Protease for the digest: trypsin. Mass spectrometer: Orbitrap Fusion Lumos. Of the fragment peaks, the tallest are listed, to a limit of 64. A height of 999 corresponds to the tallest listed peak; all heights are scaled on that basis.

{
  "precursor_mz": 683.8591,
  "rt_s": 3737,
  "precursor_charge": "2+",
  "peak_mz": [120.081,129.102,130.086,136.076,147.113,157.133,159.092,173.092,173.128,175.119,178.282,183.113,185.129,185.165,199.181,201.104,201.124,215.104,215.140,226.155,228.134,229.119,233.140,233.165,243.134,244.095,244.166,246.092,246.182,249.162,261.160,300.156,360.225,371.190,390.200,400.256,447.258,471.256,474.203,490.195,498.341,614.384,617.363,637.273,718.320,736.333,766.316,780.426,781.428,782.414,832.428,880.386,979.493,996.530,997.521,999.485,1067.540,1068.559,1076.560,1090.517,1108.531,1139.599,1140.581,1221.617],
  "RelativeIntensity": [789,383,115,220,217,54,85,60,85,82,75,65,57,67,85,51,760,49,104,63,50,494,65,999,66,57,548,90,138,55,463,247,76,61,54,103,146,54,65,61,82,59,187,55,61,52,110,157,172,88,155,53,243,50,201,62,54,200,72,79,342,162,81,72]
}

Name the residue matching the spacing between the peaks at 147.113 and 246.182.
It works out to 99.069, which fits valine (V) (residue mass 99.068).

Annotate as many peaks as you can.
147.11 = y1, 246.18 = y2, 360.23 = y3, 447.26 = y4, 617.36 = y6, 780.43 = y7, 229.12 = b2, 300.16 = b3, 371.19 = b4, 474.20 = b5, 129.10 = y1-H2O, 130.09 = y1-NH3, 979.49 = y9-NH3, 201.12 = a2, 246.09 = internal-AAC, 136.08 = immonium Y

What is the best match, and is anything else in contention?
{"DLAACIYGLSNVK": 0.99}

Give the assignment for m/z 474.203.
m/z 474.203 is identified as b5, representing the first 5 residues (DLAAC), charge 1+.